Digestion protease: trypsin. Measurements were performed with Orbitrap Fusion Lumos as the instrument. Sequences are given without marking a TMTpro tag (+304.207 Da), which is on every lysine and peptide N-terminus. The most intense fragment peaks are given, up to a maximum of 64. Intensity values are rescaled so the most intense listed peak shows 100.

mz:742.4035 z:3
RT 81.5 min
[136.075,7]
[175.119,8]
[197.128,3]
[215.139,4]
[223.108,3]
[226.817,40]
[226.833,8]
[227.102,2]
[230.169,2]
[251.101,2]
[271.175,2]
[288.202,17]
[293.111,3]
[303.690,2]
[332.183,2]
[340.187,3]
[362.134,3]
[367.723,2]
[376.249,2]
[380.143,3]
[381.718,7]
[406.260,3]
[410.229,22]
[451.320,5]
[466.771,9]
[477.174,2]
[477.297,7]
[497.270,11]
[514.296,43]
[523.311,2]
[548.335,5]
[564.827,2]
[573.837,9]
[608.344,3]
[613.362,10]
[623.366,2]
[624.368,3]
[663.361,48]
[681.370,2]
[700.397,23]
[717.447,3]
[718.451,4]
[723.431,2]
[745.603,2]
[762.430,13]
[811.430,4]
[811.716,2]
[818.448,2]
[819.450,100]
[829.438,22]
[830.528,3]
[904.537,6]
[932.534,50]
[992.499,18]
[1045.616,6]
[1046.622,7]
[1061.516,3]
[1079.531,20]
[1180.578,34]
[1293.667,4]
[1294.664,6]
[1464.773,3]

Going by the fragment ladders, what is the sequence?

The precursor is at m/z 742.4035, its charge is 3+, and its neutral mass is 2224.189 Da.

The y-ion series, read from the C-terminus, with a start of 19.018 (water plus a proton):
y1 175.119: +156.101 = R
y2 288.202: +113.083 = L/I
y4 514.296: +226.094 = maybe E + P; order not shown
y5 613.362: +99.066 = V
y6 700.397: +87.035 = S
y7 829.438: +129.041 = E
y8 992.499: +163.061 = Y
y9 1079.531: +87.032 = S
y10 1180.578: +101.047 = T
y11 1293.667: +113.089 = L/I
Subtracting the last y ion from MH+: 931.53 = a stretch that the mass alone does not identify

b ladder from the N-terminus, baseline proton = 1.007:
b1 406.260: +405.253 = T with the terminal +304.21
b2 477.297: +71.037 = A
b3 548.335: +71.038 = A
b4 663.361: +115.026 = D
b5 762.430: +99.069 = V
b6 819.450: +57.020 = G
b7 932.534: +113.084 = L/I
b8 1045.616: +113.082 = L/I

Partial sequence: TAADVGLLTSYESV<gap 226.094>LR. L stands for leucine or isoleucine, which have the same mass.

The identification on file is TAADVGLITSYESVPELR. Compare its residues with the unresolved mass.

The gap of 226.094 is PE, calculated 226.095.
The peptide's calculated mass is 2224.191 Da.

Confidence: almost certain, 99%
Peak annotations: y1 = 175.119 | y2 = 288.202 | y4 = 514.296 | y5 = 613.362 | y6 = 700.397 | y7 = 829.438 | y8 = 992.499 | y9 = 1079.531 | y10 = 1180.578 | y11 = 1293.667 | b1 = 406.260 | b2 = 477.297 | b3 = 548.335 | b4 = 663.361 | b5 = 762.430 | b6 = 819.450 | b7 = 932.534 | b8 = 1045.616 | y2-NH3 = 271.175 | y4-NH3 = 497.270 | y7-H2O = 811.430 | y9-H2O = 1061.516 | a7 = 904.537 | int(VP) = 197.128 | int(IT) = 215.139 | int(SY-CO) = 223.108 | int(PE) = 227.102 | int(SY) = 251.101 | int(YE) = 293.111 | int(PEL) = 340.187 | int(SYE-H2O) = 362.134 | int(SYE) = 380.143 | imm. Y = 136.075 | b8 isotope = 1046.622 | y11 isotope = 1294.664